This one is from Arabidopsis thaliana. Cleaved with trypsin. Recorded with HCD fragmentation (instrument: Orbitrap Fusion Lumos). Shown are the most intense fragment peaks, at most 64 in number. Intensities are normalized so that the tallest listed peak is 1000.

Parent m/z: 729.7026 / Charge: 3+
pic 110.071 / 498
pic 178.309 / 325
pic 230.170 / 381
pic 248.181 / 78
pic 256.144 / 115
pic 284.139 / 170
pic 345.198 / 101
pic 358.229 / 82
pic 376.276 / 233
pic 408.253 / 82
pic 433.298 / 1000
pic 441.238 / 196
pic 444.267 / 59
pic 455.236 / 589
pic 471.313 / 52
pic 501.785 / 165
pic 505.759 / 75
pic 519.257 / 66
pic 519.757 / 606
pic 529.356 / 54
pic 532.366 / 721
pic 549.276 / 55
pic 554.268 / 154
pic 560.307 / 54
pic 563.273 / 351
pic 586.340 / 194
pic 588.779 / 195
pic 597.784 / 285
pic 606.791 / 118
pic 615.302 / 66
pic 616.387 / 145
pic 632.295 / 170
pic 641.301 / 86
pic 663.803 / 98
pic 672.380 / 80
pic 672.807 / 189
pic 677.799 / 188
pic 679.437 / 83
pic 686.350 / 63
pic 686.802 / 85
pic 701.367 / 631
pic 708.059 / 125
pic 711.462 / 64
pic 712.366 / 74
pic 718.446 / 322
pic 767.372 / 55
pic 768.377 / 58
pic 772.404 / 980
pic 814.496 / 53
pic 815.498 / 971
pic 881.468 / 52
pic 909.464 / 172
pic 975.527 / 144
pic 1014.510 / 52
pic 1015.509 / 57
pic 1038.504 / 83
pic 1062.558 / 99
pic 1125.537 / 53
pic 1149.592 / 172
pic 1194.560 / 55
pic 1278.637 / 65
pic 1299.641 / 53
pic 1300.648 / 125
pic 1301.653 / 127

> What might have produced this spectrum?
* (+229.16)-QLDDAHESSC(+57.02)PWVGK(+229.16) [firm, 99%]

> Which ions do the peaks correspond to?
376.276 y(1) +K(+229.16) | 433.298 y(2) +G | 532.366 y(3) +V | 718.446 y(4) +W | 815.498 y(5) +P | 408.253 y(5)(2+) | 975.527 y(6) +C(+57.02) | 1062.558 y(7) +S | 1149.592 y(8) +S | 1278.637 y(9) +E | 358.229 b(1) +(+229.16)-Q | 471.313 b(2) +L | 586.340 b(3) +D | 701.367 b(4) +D | 772.404 b(5) +A | 909.464 b(6) +H | 455.236 b(6)(2+) | 1038.504 b(7) +E | 519.757 b(7)(2+) | 1125.537 b(8) +S | 563.273 b(8)(2+) | 606.791 b(9)(2+) +S | 686.802 b(10)(2+) +C(+57.02) | 554.268 b(8)-H2O(2+) | 1194.560 b(9)-H2O | 597.784 b(9)-H2O(2+) | 677.799 b(10)-H2O(2+) | 881.468 a(6) | 256.144 int. PW-CO | 284.139 int. PW | 110.071 imm. H | 230.170 tag ion

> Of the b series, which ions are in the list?
b1, b2, b3, b4, b5, b6, b7, b8, b9 and b10.

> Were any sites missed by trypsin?
Zero.

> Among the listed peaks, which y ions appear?
y1, y2, y3, y4, y5, y6, y7, y8 and y9.